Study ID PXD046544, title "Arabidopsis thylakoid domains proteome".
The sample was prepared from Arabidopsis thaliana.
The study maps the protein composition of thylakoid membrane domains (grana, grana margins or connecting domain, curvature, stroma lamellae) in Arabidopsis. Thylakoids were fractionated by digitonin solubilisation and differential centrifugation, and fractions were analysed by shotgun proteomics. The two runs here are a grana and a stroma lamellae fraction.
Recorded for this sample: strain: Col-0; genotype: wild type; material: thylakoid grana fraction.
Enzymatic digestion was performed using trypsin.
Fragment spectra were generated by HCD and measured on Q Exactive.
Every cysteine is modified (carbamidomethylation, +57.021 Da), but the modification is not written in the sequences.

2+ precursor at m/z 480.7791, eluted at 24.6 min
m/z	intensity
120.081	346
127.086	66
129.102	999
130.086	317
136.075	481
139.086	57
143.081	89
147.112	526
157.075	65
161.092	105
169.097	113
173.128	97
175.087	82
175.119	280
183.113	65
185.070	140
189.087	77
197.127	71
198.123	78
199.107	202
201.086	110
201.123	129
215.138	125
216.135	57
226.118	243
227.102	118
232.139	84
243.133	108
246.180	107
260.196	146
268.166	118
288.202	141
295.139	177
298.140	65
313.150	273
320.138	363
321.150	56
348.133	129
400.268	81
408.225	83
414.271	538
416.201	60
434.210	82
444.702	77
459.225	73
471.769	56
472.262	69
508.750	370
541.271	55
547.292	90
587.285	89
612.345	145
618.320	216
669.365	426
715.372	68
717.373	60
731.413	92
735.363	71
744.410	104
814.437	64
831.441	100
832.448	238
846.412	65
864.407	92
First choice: KSW[Dioxidation]IPAVK, probable
Formula: C45H73N11O12
Calculated monoisotopic mass: 959.5440 Da
Precursor error: -0.4 ppm
Backbone bonds with an ion: 6 of 7
Neutral mass: 959.544 Da
Residues whose order the peaks leave open: P5-A6
Peak identities: y1-H2O 129.102, y1-NH3 130.086, y1 147.112, b2-H2O 198.123, b2-NH3 199.107, b2 216.135, y2 246.180, int(PAV) 268.166, y7-NH3 2+ 408.225, y4 414.271, b3-H2O 416.201, b3 434.210, prec-H2O 2+ 471.769, prec-NH3 2+ 472.262, b4 547.292, b6 715.372, b7 814.437, y7 832.448